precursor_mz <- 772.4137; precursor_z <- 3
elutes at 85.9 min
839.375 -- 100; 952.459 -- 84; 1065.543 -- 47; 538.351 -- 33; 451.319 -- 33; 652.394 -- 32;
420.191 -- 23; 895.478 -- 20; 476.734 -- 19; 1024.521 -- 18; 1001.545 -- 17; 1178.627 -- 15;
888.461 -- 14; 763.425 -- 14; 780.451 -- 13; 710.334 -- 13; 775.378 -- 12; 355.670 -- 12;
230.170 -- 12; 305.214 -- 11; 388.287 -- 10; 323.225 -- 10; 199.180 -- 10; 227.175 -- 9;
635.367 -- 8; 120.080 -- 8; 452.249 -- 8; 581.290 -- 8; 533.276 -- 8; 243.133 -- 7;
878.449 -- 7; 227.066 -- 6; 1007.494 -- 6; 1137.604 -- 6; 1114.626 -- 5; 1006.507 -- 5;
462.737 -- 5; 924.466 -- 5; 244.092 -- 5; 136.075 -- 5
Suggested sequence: (tmtpro)-M(ox)EEEILLLEDQNSK(tmtpro)
Probability correct: 99%
Could also be: none in contention
Modified residues: a TMTpro tag on the N-terminus, oxidation on M1 and a TMTpro tag on K14 | Molecular formula: C87[13C]14H169N19[15N]4O35S | Intensity explained: 83% | Bond coverage: 13 of 13 | Protein's organism: Homo sapiens
Identified fragments: 839.375 is b4; 952.459 is b5; 1065.543 is b6; 538.351 is y2; 451.319 is y1; 652.394 is y3; 895.478 is y5; 1024.521 is y6; 1001.545 is b6-CH4SO; 1178.627 is b7; 888.461 is b5-CH4SO; 763.425 is y4-NH3; 780.451 is y4; 710.334 is b3; 775.378 is b4-CH4SO; 305.214 is whole tag; 199.180 is internal IL-CO; 227.175 is internal IL; 635.367 is y3-NH3; 452.249 is b1; 581.290 is b2; 243.133 is internal EI; 878.449 is y5-NH3; 1007.494 is y6-NH3; 1137.604 is y7; 1114.626 is b7-CH4SO; 1006.507 is y6-H2O; 924.466 is a5; 244.092 is internal DQ

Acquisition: Organism(s): Homo sapiens. Proteins were digested with trypsin. Run on Orbitrap Exploris 480, fragmented with HCD.